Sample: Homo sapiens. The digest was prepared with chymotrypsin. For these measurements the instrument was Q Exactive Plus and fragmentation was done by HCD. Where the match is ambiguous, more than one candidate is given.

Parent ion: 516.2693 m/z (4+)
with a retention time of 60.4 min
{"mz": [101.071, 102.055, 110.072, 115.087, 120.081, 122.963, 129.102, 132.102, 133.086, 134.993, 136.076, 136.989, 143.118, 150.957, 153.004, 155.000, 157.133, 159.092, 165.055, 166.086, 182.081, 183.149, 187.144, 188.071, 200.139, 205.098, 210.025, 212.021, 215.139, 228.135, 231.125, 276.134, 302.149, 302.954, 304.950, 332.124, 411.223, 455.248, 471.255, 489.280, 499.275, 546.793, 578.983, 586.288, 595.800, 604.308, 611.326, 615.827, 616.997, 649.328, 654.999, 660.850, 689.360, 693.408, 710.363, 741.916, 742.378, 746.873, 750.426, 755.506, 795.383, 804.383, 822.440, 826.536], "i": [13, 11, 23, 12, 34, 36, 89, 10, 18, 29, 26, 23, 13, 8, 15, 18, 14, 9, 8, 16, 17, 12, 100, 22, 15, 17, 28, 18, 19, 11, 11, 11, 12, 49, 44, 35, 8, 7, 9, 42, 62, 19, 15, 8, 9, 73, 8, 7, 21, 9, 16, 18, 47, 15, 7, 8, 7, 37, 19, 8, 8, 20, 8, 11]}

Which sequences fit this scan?
VKNLDDGIDDERLRKEF
Conf.: 99%

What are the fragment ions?
* 102.055 = immonium E
* 120.081 = immonium F
* 166.086 = y1
* 471.255 = int(KNLD)
* 489.280 = y7^2
* 546.793 = y8^2
* 595.800 = y9-NH3^2
* 604.308 = y9^2
* 654.999 = y16^3
* 660.850 = y10^2
* 689.360 = y11^2
* 742.378 = b7
* 746.873 = y12^2
* 795.383 = y13-H2O^2
* 804.383 = y13^2

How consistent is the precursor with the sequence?
Calc. m/z 516.2695, error -0.5 ppm.

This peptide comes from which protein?
Polyadenylate-binding protein 1 (PABPC1, P11940), residues 298 to 314.

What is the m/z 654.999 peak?
The peak at m/z 654.999 belongs to y16^3, i.e. the last 16 residues (KNLDDGIDDERLRKEF), charge 3+.